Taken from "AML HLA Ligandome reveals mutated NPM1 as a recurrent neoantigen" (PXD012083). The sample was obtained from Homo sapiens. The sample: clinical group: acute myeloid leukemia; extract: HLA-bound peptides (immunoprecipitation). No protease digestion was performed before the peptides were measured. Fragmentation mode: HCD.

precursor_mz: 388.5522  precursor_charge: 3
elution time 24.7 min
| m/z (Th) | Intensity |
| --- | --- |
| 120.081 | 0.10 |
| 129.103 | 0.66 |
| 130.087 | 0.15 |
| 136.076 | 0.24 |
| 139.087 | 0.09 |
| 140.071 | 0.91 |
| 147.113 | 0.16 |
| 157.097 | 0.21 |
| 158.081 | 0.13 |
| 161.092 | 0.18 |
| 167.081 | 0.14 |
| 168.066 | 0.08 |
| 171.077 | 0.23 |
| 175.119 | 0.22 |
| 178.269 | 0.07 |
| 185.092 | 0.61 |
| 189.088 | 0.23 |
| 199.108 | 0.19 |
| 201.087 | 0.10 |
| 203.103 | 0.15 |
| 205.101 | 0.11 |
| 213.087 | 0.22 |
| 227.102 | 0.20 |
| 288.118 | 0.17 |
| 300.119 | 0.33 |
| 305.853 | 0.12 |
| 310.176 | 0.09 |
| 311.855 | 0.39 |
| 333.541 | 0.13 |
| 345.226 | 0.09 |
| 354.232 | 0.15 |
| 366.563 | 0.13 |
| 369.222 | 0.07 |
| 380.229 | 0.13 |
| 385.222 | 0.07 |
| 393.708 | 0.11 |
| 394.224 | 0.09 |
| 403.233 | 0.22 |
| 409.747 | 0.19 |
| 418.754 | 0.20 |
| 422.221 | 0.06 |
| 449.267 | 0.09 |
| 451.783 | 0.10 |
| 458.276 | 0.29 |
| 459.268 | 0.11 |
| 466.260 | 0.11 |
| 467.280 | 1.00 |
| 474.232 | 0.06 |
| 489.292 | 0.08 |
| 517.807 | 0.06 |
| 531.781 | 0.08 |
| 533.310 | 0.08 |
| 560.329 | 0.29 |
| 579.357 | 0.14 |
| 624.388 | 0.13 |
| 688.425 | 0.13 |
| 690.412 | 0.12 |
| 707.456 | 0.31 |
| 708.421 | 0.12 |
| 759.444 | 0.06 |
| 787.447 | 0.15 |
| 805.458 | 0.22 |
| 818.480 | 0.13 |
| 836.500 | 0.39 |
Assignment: ETPEIRKYK
Certainty: 99%
Modifications: none; Monoisotopic mass: 1162.6346 Da; Bonds covered: 6 of 8; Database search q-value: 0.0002; Order not fixed by the main ion series: I5-K7
Explained peaks:
* 129.103 = y1-H2O
* 130.087 = y1-NH3
* 136.076 = immonium Y
* 147.113 = y1
* 203.103 = a2
* 213.087 = b2-H2O
* 310.176 = y2
* 311.855 = y7+++
* 354.232 = y5++
* 409.747 = y6-H2O++
* 418.754 = y6++
* 458.276 = y7-H2O++
* 467.280 = y7++
* 517.807 = y8++
* 624.388 = internal PEIRK
* 707.456 = y5
* 787.447 = internal PEIRKY
* 836.500 = y6